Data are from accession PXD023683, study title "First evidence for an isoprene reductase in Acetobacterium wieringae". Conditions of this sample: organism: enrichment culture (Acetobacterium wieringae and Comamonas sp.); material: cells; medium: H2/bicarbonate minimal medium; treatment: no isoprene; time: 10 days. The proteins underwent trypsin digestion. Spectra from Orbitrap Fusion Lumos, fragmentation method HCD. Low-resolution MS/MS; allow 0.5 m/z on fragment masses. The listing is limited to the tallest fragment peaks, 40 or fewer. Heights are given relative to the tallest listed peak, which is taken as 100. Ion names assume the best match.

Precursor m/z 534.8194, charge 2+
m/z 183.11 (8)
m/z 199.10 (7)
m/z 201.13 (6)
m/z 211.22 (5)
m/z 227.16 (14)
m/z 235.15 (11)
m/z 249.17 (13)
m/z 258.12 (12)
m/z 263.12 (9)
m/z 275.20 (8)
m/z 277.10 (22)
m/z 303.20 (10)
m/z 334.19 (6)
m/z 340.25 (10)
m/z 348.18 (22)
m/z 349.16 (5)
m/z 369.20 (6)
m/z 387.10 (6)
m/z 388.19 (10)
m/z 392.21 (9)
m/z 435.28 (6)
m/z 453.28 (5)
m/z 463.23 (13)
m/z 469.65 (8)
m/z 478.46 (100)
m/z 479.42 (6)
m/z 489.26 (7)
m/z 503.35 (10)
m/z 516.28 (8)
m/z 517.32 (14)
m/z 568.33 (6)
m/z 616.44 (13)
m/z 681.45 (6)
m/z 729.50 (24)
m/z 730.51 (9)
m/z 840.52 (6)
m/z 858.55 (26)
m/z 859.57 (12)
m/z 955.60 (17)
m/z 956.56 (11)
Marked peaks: 275.20 y2, 388.19 y3, 503.35 y4, 616.44 y5, 729.50 y6, 858.55 y7, 955.60 y8, 478.46 y8++, 211.22 b2, 340.25 b3, 453.28 b4, 681.45 b6, 258.12 y2-NH3, 840.52 y7-H2O, 435.28 b4-H2O, 183.11 a2, 730.51 y6 M+1, 859.57 y7 M+1, 956.56 y8 M+1
Top candidate: LPELLDLQK [confident]
Modified residues: none | Explained intensity: 59% | Precursor neutral mass: 1067.624 Da | Order not fixed by the main ion series: Q8-K9